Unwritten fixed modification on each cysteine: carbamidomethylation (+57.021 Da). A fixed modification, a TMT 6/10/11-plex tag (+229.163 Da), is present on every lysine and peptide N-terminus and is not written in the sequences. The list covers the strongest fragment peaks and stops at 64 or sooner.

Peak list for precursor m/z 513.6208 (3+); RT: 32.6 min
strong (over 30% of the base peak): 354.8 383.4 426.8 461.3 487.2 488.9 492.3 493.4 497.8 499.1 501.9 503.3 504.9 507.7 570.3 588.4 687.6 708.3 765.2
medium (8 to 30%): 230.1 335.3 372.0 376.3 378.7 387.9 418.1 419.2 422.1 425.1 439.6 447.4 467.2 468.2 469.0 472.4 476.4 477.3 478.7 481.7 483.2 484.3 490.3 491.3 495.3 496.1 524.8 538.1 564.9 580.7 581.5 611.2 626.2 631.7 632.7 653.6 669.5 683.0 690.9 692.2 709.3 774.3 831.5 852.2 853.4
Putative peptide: AVTSVSGPGEHLR
Certainty: confident, 99%
Modified residues: only the fixed ones
Chemical formula: C63[13C]4H112N19[15N]O21
Theoretical neutral mass: 1537.8415 Da
Precursor mass error: -0.6 ppm
Bond coverage: 9 of 12
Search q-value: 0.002
Organism: Homo sapiens
Annotation:
mz,ion
354.8,y6++
383.4,y7++
387.9,b6++
425.1,y3
426.8,y8++
476.4,y9++
483.2,b3-H2O
507.7,precursor-H2O+++
570.3,y11++
588.4,b4
611.2,y5
626.2,b11++
683.0,b12++
708.3,y6
709.3,y6 iso1
765.2,y7
774.3,b6
831.5,b7
852.2,y8

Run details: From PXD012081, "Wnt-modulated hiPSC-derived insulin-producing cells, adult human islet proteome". The material is from Homo sapiens. The digesting enzyme was trypsin. The spectra come from Orbitrap Fusion, and fragmentation was by CID. MS2 resolution: low (0.5 m/z tolerance).